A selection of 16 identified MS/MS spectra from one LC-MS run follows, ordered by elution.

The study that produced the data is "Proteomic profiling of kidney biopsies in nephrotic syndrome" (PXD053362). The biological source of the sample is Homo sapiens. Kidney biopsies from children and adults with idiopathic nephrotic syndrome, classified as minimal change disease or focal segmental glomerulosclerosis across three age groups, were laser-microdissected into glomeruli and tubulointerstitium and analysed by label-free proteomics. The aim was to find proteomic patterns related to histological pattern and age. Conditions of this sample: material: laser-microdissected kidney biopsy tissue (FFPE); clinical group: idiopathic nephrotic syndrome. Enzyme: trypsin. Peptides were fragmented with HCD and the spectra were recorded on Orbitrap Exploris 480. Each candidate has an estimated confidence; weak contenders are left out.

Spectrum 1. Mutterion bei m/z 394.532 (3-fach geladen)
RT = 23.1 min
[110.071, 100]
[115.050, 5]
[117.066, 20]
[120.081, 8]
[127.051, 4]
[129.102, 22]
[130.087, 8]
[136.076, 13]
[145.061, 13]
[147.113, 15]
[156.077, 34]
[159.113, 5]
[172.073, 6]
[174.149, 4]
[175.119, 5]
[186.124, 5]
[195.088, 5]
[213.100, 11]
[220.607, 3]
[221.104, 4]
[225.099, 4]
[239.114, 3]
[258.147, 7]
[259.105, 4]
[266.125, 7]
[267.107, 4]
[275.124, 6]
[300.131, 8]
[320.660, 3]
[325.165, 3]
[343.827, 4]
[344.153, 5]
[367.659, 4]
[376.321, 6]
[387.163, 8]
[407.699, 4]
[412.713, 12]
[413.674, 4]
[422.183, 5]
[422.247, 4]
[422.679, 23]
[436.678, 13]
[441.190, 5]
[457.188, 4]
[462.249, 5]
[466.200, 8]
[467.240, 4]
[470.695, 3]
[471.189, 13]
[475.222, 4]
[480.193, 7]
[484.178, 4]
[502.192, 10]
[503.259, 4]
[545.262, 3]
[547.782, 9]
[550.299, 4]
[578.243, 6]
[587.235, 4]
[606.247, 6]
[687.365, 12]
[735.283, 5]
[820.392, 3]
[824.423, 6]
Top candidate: SGNVHHQFQK
Reliability: secure
Also possible: -
Matched intensity: 49%
Annotation:
ion	m/z
y1	147.113
y3	422.247
y4	550.299
y5	687.365
y6	824.423
y6^2	412.713
y7^2	462.249
y9^2	547.782
b2	145.061
b3	259.105
y1-H2O	129.102
y1-NH3	130.087
y2-NH3	258.147
b2-H2O	127.051
b5-H2O^2	239.114
a2	117.066
internal-GN	172.073
internal-HQ	266.125
internal-HH	275.124
imm. H	110.071
imm. F	120.081

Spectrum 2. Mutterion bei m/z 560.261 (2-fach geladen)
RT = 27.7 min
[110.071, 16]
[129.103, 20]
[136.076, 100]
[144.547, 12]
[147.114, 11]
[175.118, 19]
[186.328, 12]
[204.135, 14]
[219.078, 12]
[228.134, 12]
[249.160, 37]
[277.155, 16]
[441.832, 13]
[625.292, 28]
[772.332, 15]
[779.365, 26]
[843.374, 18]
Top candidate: IYAM[Oxidation]GGGSYGK
Reliability: secure
Also possible: -
Matched intensity: 78%
Annotation:
ion	m/z
y1	147.114
y2	204.135
y7	625.292
y8	772.332
y9	843.374
b2	277.155
y1-H2O	129.103
y9-CH4SO	779.365
a2	249.160
internal-AM[Oxidation]	219.078
imm. Y	136.076

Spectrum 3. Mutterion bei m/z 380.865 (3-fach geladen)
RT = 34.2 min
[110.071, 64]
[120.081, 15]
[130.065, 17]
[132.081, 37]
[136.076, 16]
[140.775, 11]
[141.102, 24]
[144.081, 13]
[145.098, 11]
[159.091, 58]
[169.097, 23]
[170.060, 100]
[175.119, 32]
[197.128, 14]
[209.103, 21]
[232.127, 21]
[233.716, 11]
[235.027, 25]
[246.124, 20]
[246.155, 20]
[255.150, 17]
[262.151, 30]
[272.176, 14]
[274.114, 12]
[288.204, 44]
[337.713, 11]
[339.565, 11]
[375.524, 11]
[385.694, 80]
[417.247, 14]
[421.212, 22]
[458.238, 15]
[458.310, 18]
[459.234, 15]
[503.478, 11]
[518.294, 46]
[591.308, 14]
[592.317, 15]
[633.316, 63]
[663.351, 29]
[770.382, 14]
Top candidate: WIAHDTEIR
Reliability: secure
Also possible: -
Matched intensity: 45%
Annotation:
ion	m/z
y1	175.119
y2	288.204
y3	417.247
y4	518.294
y5	633.316
y6	770.382
y6^2	385.694
y7^2	421.212
a2	272.176
internal-AH	209.103
imm. H	110.071
imm. W	159.091

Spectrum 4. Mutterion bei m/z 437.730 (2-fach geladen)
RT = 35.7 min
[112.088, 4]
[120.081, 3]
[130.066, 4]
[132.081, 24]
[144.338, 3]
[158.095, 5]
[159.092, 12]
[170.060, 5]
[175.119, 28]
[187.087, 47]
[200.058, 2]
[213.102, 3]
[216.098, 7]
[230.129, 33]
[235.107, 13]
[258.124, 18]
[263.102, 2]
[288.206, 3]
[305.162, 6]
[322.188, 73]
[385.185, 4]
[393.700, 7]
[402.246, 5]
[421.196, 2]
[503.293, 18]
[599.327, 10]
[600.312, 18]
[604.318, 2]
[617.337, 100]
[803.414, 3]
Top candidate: AWNTNLR
Reliability: secure
Also possible: -
Matched intensity: 58%
Annotation:
ion	m/z
y1	175.119
y2	288.206
y3	402.246
y4	503.293
y5	617.337
y6	803.414
b2	258.124
y1-NH3	158.095
y5-H2O	599.327
y5-NH3	600.312
y6-NH3^2	393.700
a2	230.129
internal-NT	216.098
imm. R-NH3	112.088
imm. W	159.092

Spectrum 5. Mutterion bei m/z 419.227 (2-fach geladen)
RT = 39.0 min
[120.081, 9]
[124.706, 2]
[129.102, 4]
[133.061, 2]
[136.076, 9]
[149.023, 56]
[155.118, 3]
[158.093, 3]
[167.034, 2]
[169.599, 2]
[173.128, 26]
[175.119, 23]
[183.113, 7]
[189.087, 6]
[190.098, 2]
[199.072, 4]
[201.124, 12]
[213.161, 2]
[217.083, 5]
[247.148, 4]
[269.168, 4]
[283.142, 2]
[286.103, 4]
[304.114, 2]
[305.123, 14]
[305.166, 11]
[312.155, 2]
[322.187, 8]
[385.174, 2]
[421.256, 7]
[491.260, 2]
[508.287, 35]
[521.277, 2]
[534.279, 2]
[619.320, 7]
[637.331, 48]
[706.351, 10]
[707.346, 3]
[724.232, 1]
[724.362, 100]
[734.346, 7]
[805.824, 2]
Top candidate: LSESVFR
Reliability: secure
Also possible: -
Matched intensity: 70%
Annotation:
ion	m/z
y1	175.119
y2	322.187
y3	421.256
y4	508.287
y5	637.331
y6	724.362
b2	201.124
y1-NH3	158.093
y4-NH3	491.260
y5-H2O	619.320
y6-H2O	706.351
b2-H2O	183.113
b3-H2O	312.155
a2	173.128
internal-SE-CO	189.087
internal-SE-H2O	199.072
internal-SE	217.083
internal-SES-H2O	286.103
internal-SES	304.114
imm. F	120.081

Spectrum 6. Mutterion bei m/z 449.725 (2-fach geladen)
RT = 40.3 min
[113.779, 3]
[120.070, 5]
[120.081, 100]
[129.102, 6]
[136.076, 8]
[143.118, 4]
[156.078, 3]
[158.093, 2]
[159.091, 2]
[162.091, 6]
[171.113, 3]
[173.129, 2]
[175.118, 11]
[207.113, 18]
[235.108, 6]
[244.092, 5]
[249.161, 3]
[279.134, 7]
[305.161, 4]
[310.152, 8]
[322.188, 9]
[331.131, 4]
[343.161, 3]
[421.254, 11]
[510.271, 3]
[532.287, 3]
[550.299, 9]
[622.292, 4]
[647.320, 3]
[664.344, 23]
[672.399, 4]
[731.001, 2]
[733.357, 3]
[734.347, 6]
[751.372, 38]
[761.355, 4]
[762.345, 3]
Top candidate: FSNEVFR
Reliability: secure
Also possible: -
Matched intensity: 75%
Annotation:
ion	m/z
y1	175.118
y2	322.188
y3	421.254
y4	550.299
y5	664.344
y6	751.372
b2	235.108
y1-NH3	158.093
y2-NH3	305.161
y4-H2O	532.287
y5-NH3	647.320
y6-H2O	733.357
y6-NH3	734.347
a2	207.113
internal-NE	244.092
internal-NEV	343.161
imm. F	120.081

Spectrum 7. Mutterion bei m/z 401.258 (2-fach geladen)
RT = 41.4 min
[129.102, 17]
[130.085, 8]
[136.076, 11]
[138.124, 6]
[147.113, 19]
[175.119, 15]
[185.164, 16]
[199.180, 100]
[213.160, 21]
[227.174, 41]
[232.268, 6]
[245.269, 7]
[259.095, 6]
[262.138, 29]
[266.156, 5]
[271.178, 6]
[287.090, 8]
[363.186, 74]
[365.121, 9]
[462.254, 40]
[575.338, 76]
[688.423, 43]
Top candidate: ILLVTDK
Reliability: secure
Also possible: -
Matched intensity: 86%
Annotation:
ion	m/z
y1	147.113
y2	262.138
y3	363.186
y4	462.254
y5	575.338
y6	688.423
b2	227.174
y1-H2O	129.102
y1-NH3	130.085
a2	199.180
internal-LV-CO	185.164
internal-LV	213.160

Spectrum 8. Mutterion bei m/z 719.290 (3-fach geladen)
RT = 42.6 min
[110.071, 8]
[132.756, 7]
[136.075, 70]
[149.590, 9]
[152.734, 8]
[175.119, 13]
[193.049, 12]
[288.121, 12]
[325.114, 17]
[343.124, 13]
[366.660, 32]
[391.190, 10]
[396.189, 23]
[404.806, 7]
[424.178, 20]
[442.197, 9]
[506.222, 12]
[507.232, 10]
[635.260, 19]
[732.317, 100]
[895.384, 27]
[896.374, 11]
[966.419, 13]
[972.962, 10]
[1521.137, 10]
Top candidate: [Gln->pyro-Glu]-QGSSVSQDSDSEAYPEDSER
Reliability: probable
Also possible: -
Matched intensity: 76%
Annotation:
ion	m/z
y1	175.119
y3	391.190
y4	506.222
y5	635.260
y6	732.317
y6^2	366.660
y7	895.384
y8	966.419
b4	343.124
b5	442.197
b4-H2O	325.114
b5-H2O	424.178
internal-SEA	288.121
imm. Y	136.075

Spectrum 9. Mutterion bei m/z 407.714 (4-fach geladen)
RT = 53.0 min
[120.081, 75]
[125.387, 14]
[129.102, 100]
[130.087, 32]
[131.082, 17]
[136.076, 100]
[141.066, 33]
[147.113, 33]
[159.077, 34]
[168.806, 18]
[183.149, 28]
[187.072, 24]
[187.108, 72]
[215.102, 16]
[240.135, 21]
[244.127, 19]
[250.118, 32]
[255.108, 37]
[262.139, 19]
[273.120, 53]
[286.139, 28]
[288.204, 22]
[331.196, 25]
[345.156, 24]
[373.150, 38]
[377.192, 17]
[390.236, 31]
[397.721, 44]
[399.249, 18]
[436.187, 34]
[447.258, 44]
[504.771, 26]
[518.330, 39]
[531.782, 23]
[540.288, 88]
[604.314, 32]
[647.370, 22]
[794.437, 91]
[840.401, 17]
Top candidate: GTNYLADVFEKKDK
Reliability: secure
Also possible: -
Matched intensity: 79%
Annotation:
ion	m/z
y1	147.113
y2	262.139
y3	390.236
y4	518.330
y5	647.370
y6	794.437
y6^2	397.721
y7^2	447.258
y8^2	504.771
y9^2	540.288
b2	159.077
b3	273.120
b4	436.187
y1-H2O	129.102
y1-NH3	130.087
y2-H2O	244.127
y3-NH3^2	187.108
y9-NH3^2	531.782
b2-H2O	141.066
b3-H2O	255.108
a2	131.082
internal-AD	187.072
internal-DV	215.102
internal-ADV	286.139
imm. F	120.081
imm. Y	136.076

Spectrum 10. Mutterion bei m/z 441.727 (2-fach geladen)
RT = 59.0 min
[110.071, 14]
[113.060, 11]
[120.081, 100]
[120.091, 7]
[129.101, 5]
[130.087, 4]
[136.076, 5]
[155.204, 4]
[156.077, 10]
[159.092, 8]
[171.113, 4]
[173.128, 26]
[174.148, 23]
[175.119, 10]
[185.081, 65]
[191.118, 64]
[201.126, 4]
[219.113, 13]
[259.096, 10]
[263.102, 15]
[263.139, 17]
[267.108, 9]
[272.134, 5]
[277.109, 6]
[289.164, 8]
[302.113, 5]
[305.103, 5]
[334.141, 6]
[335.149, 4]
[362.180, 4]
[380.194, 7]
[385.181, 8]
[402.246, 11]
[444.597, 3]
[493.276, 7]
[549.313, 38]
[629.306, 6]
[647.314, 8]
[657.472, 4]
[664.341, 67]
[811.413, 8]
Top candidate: AFDFLNR
Reliability: secure
Also possible: -
Matched intensity: 55%
Annotation:
ion	m/z
y1	175.119
y2	289.164
y3	402.246
y4	549.313
y5	664.341
y6	811.413
b2	219.113
b3	334.141
y2-NH3	272.134
y5-NH3	647.314
a2	191.118
internal-FD	263.102
imm. F	120.081

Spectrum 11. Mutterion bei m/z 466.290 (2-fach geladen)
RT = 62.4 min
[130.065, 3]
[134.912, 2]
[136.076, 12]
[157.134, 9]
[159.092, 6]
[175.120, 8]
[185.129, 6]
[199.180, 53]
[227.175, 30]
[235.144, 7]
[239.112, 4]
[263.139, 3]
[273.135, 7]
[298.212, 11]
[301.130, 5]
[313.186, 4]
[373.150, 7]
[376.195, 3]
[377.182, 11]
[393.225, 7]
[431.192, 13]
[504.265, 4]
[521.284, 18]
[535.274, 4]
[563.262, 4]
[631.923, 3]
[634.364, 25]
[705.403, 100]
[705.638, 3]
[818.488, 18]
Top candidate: LLALQFAR
Reliability: secure
Also possible: -
Matched intensity: 75%
Annotation:
ion	m/z
y1	175.120
y3	393.225
y4	521.284
y5	634.364
y6	705.403
y7	818.488
b2	227.175
b3	298.212
y3-NH3	376.195
a2	199.180
internal-LA-CO	157.134
internal-LA	185.129
internal-ALQ	313.186

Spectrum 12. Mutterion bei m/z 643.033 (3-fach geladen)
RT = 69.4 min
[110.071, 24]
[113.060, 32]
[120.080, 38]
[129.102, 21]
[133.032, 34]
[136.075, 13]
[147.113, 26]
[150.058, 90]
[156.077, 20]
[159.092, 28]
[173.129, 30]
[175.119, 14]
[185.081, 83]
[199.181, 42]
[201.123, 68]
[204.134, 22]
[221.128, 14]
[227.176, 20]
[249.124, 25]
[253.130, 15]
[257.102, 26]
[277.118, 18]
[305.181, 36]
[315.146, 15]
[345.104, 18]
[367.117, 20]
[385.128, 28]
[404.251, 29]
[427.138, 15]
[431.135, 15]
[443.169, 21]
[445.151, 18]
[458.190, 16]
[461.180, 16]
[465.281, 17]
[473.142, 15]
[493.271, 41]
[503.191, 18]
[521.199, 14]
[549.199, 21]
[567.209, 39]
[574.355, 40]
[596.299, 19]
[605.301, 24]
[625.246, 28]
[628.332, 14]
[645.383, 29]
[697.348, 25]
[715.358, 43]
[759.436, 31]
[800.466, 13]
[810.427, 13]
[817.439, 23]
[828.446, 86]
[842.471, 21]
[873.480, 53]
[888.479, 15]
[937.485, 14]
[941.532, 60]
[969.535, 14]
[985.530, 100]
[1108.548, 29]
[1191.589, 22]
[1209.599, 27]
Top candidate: KEVGDVSILINNAGIVTGK
Reliability: secure
Also possible: -
Matched intensity: 28%
Annotation:
ion	m/z
y1	147.113
y2	204.134
y3	305.181
y4	404.251
y6	574.355
y8	759.436
y9	873.480
b6	628.332
b7	715.358
b8	828.446
b9	941.532
y1-H2O	129.102
y10-NH3	969.535
b7-H2O	697.348
b8-H2O	810.427

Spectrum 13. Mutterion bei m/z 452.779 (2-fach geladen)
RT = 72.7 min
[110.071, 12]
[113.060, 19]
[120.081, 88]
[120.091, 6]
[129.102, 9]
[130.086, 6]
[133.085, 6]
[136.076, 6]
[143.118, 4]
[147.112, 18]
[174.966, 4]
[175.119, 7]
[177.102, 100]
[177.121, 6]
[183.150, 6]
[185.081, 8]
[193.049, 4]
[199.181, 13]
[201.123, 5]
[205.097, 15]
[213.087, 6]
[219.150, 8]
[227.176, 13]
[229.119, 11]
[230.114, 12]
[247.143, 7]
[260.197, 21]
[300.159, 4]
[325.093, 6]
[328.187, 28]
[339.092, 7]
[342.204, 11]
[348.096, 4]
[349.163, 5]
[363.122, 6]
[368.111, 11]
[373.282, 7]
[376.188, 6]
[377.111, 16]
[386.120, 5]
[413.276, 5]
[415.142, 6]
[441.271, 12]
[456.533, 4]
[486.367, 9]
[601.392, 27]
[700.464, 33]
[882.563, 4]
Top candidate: GFVDLIIK
Reliability: secure
Also possible: -
Matched intensity: 70%
Annotation:
ion	m/z
y1	147.112
y2	260.197
y3	373.282
y4	486.367
y5	601.392
y6	700.464
b2	205.097
y1-H2O	129.102
y1-NH3	130.086
a2	177.102
internal-LI-CO	199.181
internal-DL-CO	201.123
internal-FV-CO	219.150
internal-LI	227.176
internal-DL	229.119
internal-FV	247.143
internal-VDL	328.187
internal-DLI	342.204
internal-VDLI	441.271
imm. F	120.081

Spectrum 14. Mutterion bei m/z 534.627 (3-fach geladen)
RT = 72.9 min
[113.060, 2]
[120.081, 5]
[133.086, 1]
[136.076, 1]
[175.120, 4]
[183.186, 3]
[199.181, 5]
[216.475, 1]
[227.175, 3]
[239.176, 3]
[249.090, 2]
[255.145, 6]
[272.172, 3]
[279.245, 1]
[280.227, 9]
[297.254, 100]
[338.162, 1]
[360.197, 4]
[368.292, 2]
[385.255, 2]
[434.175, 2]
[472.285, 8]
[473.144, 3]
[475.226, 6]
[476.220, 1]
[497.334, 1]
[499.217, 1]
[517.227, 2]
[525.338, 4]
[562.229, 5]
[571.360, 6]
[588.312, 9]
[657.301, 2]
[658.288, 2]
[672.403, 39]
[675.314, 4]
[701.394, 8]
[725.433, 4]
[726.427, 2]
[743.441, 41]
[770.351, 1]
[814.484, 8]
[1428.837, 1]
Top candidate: M[Oxidation]TNAQIILLIDNAR
Reliability: secure
Also possible: -
Matched intensity: 17%
Annotation:
ion	m/z
y1	175.120
y3	360.197
y4	475.226
y5	588.312
y6	701.394
y7	814.484
b2	249.090
b4	434.175
b5	562.229
b6	675.314
b6-H2O	657.301
b6-NH3	658.288

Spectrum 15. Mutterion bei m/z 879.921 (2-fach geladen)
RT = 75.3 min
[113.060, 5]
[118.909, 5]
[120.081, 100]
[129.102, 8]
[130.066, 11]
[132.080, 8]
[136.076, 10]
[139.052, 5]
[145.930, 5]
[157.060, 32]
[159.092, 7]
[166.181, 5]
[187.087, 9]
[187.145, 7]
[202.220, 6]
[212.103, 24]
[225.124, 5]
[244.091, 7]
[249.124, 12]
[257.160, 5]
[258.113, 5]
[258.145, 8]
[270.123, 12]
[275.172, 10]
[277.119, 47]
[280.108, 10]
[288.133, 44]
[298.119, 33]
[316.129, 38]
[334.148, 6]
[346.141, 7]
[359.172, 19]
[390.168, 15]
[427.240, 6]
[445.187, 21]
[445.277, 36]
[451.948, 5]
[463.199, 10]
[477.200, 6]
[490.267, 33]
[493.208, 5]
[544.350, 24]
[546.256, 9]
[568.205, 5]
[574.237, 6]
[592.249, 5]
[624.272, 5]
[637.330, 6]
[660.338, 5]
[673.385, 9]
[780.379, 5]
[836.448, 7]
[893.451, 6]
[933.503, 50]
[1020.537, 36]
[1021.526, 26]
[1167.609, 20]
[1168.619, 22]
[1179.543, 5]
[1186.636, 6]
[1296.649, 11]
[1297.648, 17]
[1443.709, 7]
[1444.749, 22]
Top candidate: EWFEFSPYEVGLQK
Reliability: secure
Also possible: -
Matched intensity: 64%
Annotation:
ion	m/z
y2	275.172
y4	445.277
y5	544.350
y6	673.385
y7	836.448
y8	933.503
y9	1020.537
y10	1167.609
y11	1296.649
y12	1443.709
b2	316.129
b3	463.199
b4	592.249
y1-H2O	129.102
y2-H2O	257.160
y2-NH3	258.145
b2-H2O	298.119
b3-H2O	445.187
b4-H2O	574.237
a2	288.133
internal-FE-CO	249.124
internal-FE	277.119
internal-PYE	390.168
internal-SPYE	477.200
internal-PYEVG	546.256
imm. F	120.081
imm. Y	136.076
imm. W	159.092
y10 iso1	1168.619

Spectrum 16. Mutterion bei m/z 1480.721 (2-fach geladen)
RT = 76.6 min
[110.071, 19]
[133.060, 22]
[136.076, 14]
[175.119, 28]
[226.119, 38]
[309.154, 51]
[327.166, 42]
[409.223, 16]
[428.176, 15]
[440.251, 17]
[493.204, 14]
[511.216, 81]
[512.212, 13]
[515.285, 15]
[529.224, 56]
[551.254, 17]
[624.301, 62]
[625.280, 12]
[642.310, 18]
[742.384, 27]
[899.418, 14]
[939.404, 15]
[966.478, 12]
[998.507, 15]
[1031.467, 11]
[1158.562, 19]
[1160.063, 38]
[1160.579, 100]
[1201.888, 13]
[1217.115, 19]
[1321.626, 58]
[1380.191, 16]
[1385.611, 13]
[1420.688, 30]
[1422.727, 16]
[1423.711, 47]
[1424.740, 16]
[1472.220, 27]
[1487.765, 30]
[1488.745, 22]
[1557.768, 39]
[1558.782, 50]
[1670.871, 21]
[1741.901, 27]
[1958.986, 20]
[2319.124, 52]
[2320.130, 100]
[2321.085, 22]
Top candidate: DSPQTIPTYTDALHVYSTVEGYIAYR
Reliability: probable
Also possible: -
Matched intensity: 67%
Annotation:
ion	m/z
y1	175.119
y3	409.223
y6	742.384
y10	1158.562
y11	1321.626
y12	1420.688
y13	1557.768
y14	1670.871
y15	1741.901
y20	2319.124
y20^2	1160.063
b4	428.176
b5	529.224
b6	642.310
b5-H2O	511.216
b6-H2O	624.301
b6-NH3	625.280
prec-NH3^2	1472.220
internal-PQ	226.119
internal-PQT-H2O	309.154
internal-PQT	327.166
internal-PQTI	440.251
imm. H	110.071
imm. Y	136.076
y13 iso1	1558.782
y20 iso1	2320.130